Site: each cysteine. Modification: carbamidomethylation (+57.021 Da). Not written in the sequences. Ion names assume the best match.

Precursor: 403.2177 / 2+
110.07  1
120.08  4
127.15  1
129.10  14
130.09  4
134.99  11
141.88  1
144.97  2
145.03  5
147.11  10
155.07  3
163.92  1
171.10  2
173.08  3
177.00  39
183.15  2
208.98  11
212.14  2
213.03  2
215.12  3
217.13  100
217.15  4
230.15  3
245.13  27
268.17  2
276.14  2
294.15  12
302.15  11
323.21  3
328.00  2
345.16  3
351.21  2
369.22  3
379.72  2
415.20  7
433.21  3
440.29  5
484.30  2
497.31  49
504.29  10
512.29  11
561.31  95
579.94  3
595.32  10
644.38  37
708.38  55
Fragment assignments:
147.11 y1
294.15 y2
504.29 y4
561.31 y5
708.38 y6
245.13 b2
302.15 b3
512.29 b5
129.10 y1-H2O
130.09 y1-NH3
230.15 y2-CH4SO
276.14 y2-H2O
440.29 y4-CH4SO
497.31 y5-CH4SO
644.38 y6-CH4SO
595.32 b6-CH4SO
217.13 a2
484.30 a5
268.17 internal-GPI
120.08 F immonium
Matches:
* PFGPIM(ox)K - possible, 50%
* PFGPLM(ox)K - possible, 50%
Measured neutral mass: 804.421 Da

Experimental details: The sample is from Homo sapiens. The digesting enzyme was trypsin. Acquired with HCD fragmentation.